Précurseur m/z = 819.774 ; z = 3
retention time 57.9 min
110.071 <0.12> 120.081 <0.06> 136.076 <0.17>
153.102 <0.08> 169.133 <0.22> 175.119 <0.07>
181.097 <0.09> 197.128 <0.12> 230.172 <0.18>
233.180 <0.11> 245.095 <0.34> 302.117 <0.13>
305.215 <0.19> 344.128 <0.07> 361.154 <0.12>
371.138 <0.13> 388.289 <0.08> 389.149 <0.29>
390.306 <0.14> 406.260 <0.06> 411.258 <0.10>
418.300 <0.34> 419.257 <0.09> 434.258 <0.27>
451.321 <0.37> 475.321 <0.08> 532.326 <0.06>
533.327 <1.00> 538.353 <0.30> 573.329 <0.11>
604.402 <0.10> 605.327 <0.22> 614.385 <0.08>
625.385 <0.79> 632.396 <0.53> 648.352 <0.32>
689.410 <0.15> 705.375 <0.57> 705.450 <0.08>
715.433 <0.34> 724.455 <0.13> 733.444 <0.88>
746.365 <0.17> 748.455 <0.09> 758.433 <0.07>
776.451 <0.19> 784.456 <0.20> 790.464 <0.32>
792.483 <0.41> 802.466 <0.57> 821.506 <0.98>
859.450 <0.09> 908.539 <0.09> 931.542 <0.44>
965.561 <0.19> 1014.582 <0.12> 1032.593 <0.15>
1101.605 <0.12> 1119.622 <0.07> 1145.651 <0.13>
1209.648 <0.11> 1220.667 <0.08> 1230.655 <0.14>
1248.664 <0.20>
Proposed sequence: [TMTpro]-EVDGLLTSEPM[Oxidation]GSPVSSK[TMTpro] - almost certain
Matched intensity: 57%
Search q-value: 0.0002
Protein: Ataxin-2-like protein (ATXN2L, Q8WWM7)
Residues: 582-599
Species: Homo sapiens
Observed mass: 2456.300 Da
Stretches of unproven order: P10-M11
Matched peaks:
169.133  internal PV-CO
197.128  internal PV
245.095  internal PM[Oxidation]
302.117  internal PM[Oxidation]G
305.215  intact tag
389.149  internal PM[Oxidation]GS
406.260  a(1)
411.258  y(5)++
434.258  b(1)
451.321  y(1)
533.327  b(2)
538.353  y(2)
573.329  y(9)-CH4SO++
605.327  y(9)++
625.385  y(3)
648.352  b(3)
705.375  b(4)
724.455  y(4)
821.506  y(5)
908.539  y(6)
931.542  b(6)
965.561  y(7)
1014.582  b(7)-H2O
1032.593  b(7)
1101.605  b(8)-H2O
1119.622  b(8)
1145.651  y(9)-CH4SO
1209.648  y(9)
1220.667  a(9)
1230.655  b(9)-H2O
1248.664  b(9)

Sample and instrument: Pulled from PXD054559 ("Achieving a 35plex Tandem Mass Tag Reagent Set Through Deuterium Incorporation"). Source organism: Homo sapiens. Sample details: material: cells. The protein sample was treated with trypsin for digestion. For these spectra the fragmentation method was HCD.